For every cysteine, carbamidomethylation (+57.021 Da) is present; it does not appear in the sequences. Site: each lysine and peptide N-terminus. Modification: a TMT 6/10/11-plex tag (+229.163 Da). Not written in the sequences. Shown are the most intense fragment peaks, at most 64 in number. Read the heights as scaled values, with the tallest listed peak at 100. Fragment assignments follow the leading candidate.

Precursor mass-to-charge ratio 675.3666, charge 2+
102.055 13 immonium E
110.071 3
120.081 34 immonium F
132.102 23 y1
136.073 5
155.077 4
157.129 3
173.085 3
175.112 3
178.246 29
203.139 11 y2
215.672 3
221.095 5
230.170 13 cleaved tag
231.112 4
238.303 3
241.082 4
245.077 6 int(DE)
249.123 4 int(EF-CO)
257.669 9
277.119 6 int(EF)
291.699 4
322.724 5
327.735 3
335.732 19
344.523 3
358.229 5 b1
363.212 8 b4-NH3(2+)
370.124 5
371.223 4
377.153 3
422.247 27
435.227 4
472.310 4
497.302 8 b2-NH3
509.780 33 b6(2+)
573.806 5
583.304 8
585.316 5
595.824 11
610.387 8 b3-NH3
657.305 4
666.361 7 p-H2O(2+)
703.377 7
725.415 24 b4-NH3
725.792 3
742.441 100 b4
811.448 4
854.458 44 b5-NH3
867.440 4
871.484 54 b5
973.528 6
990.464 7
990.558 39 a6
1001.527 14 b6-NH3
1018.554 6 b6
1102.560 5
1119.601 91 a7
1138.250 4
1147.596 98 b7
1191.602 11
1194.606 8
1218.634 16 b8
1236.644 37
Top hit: QRIDEFEAL - firm, 99%
Modifications: only the fixed ones; Formula: C57[13C]4H97N14[15N]O19; Backbone bonds with an ion: 6 of 8; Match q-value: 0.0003; Protein's organism: Homo sapiens

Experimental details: Taxon: Homo sapiens. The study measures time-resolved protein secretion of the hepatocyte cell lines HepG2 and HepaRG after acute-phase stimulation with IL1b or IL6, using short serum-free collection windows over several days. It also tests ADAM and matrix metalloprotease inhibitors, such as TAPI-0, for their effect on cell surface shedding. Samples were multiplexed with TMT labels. Conditions of this sample: material: secretome (cell culture supernatant). Protease used: trypsin. Analysis was carried out on Q Exactive.